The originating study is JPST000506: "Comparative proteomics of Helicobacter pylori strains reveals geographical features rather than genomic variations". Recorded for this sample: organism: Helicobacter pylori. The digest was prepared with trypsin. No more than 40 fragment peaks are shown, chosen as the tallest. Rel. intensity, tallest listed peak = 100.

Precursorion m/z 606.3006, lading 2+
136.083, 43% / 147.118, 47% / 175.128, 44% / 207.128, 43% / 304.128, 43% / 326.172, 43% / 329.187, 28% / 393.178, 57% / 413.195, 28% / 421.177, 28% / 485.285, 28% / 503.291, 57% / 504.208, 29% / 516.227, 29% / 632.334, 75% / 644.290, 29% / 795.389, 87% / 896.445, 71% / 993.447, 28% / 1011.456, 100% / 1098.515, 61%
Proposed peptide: LSDTYEQLSR
Confidence: very strong, 99%
Calculated mass: 1210.5830 Da
Precursor error: +3.0 ppm
Cleavages seen: 6 of 9
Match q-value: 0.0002
Measured neutral mass: 1210.587 Da
Order taken from the database: Q7-R10
Peaks accounted for: y4-H2O = 485.29; y4 = 503.29; y5 = 632.33; y6 = 795.39; y7 = 896.45; y8-H2O = 993.45; y8 = 1011.46; y9 = 1098.52